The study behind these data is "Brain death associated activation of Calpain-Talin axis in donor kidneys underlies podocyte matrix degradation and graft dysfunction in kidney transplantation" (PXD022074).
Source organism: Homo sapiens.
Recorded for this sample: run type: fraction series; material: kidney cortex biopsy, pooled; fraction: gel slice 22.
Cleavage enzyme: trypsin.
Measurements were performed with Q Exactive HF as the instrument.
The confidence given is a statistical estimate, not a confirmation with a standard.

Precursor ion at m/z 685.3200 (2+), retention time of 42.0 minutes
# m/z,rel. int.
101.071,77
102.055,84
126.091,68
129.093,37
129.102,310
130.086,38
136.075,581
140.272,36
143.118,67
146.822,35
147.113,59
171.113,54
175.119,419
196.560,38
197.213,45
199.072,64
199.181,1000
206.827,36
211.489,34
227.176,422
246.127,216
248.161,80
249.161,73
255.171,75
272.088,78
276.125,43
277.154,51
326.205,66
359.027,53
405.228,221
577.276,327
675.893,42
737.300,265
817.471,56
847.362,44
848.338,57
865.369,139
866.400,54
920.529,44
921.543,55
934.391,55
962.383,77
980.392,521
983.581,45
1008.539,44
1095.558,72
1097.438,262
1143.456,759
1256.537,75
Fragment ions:
175.12 y_1+ +R
405.23 y_3+ +VM
577.28 y_5+ +GD
737.30 y_6+ +C(+57.02)
865.37 y_7+ +Q
980.39 y_8+ +S(+27.99)
1143.46 y_9+ +Y
1256.54 y_10+ +L
227.18 b_2+ +IL
847.36 y_7-H2O+
848.34 y_7-NH3+
962.38 y_8-H2O+
199.18 a_2+
249.16 internal LY-CO
277.15 internal LY
101.07 imm(Q)
136.08 imm(Y)
Suggested sequence: ILYS(+27.99)QC(+57.02)GDVMR (fairly confident)
Formula: C57H92N16O19S2
Monoisotopic mass: 1368.6166 Da
Precursor mass error: +6.4 ppm
Matched intensity: 69%
Bond coverage: 8 of 10
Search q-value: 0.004
Residues the ladder does not order: G7-D8, V9-M10